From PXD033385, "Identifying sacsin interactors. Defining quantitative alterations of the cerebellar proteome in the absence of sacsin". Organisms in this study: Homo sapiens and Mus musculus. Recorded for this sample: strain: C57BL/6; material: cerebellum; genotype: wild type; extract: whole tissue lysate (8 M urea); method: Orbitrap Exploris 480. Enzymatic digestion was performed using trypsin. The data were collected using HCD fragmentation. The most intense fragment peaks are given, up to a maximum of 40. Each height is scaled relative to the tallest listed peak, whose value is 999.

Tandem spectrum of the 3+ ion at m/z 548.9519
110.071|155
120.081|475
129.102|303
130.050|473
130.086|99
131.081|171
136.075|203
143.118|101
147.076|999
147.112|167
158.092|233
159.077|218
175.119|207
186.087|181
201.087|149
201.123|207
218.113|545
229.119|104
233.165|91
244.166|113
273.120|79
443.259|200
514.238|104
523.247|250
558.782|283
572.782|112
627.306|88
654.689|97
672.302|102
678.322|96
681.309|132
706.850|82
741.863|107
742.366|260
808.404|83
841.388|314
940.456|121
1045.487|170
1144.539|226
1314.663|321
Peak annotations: 130.050 y1-NH3; 131.081 a2; 147.076 y1; 158.092 internal NA-CO; 159.077 b2; 186.087 internal NA; 201.087 y2-NH3; 218.113 y2; 273.120 b3; 514.238 b11-H2O++; 523.247 b11++; 572.782 b12++; 1045.487 b11; 1314.663 b14
Best candidate: TGNAGSRLAC[Carbamidomethyl]GVIGIAQ - probable
Modifications: carbamidomethylation on C10 | Elemental formula: C67H117N23O23S | Calculated mass: 1643.8413 Da | Precursor error: -4.5 ppm | Explained intensity: 48% | Cleavages seen: 7 of 16 | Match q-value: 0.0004